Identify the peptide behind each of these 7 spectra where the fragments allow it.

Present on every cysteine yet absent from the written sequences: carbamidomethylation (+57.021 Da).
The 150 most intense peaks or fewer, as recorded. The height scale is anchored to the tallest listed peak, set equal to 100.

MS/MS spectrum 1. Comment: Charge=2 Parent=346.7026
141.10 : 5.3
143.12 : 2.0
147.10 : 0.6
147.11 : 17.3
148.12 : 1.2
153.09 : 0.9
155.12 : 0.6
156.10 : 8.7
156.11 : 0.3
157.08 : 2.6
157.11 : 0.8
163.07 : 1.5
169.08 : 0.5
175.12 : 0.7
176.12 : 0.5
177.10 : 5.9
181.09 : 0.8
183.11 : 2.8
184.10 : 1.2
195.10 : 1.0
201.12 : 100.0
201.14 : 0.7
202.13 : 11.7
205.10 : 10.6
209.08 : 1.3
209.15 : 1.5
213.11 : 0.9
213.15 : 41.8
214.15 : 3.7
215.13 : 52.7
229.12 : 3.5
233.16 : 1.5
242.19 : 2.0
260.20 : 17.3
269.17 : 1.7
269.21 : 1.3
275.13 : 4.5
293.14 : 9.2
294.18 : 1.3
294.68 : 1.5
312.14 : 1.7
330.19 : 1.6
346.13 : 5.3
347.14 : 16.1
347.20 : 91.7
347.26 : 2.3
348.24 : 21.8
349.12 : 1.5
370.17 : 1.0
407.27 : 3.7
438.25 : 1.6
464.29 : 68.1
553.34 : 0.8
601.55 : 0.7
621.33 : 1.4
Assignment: no peptide assigned

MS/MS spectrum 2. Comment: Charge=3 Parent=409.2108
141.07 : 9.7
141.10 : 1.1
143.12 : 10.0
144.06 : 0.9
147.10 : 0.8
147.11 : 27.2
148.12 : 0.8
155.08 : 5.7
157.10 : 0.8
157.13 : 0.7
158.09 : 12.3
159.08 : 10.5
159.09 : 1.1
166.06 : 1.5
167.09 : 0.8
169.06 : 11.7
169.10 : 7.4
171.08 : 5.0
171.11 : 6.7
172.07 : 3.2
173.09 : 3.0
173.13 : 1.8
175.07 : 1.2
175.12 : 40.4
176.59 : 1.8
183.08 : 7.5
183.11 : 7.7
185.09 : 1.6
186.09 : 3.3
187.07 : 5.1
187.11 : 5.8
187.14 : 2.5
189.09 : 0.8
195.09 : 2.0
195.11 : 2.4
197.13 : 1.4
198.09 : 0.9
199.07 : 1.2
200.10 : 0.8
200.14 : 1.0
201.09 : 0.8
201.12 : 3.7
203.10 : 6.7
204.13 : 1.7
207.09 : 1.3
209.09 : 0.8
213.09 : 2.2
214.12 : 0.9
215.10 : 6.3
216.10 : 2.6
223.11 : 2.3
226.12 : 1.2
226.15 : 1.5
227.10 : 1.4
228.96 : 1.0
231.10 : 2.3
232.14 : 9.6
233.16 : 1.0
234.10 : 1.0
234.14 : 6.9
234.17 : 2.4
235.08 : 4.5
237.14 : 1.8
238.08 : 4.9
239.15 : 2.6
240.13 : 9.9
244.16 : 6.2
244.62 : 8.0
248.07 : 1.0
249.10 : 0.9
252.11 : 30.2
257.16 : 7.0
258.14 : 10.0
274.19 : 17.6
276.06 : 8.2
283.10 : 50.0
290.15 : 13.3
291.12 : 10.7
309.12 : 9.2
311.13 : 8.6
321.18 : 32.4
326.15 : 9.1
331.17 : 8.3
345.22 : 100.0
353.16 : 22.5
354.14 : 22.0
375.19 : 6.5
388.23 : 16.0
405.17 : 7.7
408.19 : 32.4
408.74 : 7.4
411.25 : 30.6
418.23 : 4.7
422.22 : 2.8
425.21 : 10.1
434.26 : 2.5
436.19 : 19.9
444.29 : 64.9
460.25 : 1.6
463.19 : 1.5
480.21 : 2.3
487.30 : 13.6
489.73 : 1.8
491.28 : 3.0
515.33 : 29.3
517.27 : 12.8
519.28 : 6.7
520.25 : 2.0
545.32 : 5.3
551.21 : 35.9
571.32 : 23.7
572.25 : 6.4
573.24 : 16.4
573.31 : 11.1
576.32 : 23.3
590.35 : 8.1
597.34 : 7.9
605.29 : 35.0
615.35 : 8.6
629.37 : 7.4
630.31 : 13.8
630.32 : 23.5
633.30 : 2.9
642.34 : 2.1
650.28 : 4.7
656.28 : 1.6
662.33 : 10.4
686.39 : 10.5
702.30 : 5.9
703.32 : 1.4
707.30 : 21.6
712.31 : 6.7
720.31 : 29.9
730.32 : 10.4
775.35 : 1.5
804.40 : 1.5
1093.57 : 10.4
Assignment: not identified

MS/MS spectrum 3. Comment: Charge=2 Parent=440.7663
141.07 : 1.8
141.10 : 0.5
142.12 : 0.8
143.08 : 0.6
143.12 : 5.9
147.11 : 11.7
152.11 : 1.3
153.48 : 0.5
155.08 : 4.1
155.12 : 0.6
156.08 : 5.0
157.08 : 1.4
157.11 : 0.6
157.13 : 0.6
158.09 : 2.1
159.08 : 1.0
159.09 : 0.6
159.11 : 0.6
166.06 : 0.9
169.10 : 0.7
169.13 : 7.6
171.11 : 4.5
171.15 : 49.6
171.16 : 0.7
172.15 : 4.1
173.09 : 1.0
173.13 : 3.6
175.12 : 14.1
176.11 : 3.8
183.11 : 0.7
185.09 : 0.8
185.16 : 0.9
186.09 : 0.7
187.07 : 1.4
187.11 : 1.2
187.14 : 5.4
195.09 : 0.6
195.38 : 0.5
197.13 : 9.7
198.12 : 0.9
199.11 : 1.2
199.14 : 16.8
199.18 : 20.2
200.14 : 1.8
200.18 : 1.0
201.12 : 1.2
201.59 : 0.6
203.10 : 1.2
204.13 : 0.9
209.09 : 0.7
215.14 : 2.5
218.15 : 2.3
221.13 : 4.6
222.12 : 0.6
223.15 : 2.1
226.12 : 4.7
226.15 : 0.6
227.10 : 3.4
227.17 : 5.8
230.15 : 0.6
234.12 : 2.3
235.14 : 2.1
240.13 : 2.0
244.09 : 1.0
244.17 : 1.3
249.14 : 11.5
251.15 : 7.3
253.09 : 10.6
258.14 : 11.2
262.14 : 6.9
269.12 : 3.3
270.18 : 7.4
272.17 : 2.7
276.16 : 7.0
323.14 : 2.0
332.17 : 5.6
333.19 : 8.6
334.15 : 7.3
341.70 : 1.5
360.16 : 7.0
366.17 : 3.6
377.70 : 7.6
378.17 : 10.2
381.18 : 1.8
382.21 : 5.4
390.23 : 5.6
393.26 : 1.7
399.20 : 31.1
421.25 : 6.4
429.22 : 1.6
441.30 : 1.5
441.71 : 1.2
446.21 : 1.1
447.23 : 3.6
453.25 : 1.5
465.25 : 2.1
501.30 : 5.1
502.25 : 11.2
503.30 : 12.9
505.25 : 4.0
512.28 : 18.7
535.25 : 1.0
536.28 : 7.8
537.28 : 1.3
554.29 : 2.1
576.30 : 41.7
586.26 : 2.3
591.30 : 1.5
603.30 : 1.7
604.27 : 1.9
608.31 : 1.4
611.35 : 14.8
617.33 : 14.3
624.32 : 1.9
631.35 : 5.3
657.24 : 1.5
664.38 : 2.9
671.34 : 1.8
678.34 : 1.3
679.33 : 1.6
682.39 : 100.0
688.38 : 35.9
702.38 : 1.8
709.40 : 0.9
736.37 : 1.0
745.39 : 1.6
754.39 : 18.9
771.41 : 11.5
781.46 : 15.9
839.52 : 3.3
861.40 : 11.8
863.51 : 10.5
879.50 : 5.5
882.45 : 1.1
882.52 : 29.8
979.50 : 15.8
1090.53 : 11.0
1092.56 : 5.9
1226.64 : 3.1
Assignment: unassigned

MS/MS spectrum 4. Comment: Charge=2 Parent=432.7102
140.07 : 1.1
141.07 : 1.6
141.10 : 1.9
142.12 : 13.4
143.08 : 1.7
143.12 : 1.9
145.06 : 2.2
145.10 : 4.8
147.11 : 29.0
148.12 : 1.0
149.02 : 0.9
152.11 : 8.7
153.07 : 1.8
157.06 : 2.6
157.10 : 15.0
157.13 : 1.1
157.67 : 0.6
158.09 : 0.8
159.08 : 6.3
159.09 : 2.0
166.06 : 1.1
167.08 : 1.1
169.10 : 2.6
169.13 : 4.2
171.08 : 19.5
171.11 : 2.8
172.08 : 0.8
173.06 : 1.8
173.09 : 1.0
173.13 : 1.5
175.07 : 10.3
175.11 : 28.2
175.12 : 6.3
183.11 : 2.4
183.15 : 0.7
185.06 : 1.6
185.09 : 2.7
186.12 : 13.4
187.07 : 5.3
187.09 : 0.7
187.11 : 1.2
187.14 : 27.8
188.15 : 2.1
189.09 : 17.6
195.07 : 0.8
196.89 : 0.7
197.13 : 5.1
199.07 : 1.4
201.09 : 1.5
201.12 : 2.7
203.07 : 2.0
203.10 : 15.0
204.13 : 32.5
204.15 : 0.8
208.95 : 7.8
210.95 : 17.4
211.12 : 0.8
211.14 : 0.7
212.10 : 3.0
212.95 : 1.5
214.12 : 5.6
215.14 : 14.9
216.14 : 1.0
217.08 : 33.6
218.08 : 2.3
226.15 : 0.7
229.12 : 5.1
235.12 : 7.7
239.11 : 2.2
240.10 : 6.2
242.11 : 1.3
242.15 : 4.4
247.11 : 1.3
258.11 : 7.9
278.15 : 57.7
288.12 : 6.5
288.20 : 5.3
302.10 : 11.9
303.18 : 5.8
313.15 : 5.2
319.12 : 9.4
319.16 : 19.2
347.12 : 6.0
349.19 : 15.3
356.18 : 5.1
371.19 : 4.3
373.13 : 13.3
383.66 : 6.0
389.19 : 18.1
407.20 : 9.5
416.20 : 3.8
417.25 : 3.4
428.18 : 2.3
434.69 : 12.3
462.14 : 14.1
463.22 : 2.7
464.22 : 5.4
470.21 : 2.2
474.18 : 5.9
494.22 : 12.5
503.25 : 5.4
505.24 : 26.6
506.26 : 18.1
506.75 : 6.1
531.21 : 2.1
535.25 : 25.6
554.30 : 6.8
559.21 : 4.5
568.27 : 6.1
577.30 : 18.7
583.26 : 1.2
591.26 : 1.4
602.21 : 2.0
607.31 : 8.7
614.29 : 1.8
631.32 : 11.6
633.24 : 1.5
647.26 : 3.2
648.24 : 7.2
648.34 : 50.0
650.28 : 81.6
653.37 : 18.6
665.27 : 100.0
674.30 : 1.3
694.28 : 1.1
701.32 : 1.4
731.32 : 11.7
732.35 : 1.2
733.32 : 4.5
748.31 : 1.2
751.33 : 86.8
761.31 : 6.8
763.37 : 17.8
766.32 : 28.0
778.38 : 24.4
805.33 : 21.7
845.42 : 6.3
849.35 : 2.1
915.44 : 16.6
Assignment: TDAAVEMK (0.95)
Organism: Homo sapiens
Matched peaks:
y1	147.11
y1+i	148.12
a2	189.09
b2-18	199.07
b2	217.08
b2+i	218.08
internal-AAV	242.15
internal-DAA	258.11
y2	278.15
b3	288.12
y3-18	389.19
y3	407.20
y4	506.26
y5	577.30
y6-17	631.32
y6	648.34
y7	763.37

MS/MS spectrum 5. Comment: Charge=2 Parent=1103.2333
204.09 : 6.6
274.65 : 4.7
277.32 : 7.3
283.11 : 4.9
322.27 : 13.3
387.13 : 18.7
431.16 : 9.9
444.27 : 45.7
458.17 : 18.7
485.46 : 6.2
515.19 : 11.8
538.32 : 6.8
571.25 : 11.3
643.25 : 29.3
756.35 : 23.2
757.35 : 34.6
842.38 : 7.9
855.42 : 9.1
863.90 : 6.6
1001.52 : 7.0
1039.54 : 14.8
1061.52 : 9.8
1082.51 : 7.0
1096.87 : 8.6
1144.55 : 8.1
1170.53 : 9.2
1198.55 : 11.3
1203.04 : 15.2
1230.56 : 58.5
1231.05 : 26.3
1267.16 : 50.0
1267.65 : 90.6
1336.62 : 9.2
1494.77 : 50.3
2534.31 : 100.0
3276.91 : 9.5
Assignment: not identified

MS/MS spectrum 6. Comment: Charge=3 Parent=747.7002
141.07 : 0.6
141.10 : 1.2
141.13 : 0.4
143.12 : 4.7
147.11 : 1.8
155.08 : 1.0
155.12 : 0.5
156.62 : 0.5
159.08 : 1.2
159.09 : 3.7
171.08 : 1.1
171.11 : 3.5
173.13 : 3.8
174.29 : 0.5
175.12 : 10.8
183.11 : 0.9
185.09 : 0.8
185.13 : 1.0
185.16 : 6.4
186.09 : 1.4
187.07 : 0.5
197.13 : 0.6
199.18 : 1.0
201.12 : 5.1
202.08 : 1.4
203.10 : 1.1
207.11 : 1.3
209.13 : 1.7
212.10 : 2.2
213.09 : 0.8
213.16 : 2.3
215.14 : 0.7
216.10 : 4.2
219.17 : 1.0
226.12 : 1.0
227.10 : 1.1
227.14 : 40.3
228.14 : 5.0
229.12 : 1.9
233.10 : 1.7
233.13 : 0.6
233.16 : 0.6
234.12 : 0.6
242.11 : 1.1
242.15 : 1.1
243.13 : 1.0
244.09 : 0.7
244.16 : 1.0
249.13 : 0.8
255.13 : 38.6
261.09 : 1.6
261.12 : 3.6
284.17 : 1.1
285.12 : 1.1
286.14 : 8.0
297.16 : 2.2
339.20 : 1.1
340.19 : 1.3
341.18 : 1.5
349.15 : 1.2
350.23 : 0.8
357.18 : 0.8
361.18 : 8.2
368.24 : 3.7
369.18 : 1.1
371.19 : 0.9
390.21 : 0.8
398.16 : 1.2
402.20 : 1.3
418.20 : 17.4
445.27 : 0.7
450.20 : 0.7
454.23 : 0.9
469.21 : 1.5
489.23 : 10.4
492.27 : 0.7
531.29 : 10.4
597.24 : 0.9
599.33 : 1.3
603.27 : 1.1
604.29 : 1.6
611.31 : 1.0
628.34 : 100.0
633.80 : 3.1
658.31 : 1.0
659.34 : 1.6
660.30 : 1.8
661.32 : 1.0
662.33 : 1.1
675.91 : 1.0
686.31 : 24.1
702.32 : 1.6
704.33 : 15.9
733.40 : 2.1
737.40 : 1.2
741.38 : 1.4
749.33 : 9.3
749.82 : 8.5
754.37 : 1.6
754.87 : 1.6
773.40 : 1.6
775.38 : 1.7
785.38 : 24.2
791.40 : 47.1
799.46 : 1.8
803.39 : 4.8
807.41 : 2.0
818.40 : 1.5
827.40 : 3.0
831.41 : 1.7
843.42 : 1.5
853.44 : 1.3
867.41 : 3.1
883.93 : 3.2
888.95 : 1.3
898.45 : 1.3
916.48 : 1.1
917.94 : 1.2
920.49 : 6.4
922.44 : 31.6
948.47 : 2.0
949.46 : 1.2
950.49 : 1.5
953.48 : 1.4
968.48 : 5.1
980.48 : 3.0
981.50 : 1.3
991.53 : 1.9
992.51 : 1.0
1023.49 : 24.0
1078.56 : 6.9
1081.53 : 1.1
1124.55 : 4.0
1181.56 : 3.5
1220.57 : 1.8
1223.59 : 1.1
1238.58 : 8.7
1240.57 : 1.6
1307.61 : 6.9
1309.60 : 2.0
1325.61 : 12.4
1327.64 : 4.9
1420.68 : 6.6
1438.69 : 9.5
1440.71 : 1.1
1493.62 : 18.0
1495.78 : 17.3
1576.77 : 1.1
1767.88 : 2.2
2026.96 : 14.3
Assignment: no peptide assigned

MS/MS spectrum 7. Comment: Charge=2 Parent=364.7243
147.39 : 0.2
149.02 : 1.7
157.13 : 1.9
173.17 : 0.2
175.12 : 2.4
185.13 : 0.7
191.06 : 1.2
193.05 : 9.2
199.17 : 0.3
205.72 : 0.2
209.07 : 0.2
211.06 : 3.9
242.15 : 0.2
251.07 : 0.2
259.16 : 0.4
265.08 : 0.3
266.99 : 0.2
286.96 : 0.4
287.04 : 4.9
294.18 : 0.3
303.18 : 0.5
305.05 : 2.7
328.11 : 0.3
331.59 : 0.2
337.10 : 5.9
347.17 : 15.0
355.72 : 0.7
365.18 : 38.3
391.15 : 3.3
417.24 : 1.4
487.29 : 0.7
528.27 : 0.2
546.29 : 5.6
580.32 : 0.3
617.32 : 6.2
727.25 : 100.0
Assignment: none found

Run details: In terms of species, the sample is from Homo sapiens. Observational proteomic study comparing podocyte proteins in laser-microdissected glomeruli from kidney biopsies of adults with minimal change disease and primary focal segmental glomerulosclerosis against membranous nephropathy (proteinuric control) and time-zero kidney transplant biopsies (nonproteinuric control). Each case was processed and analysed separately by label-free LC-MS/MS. The peptides result from digestion with trypsin. Instrument for these spectra: Q Exactive.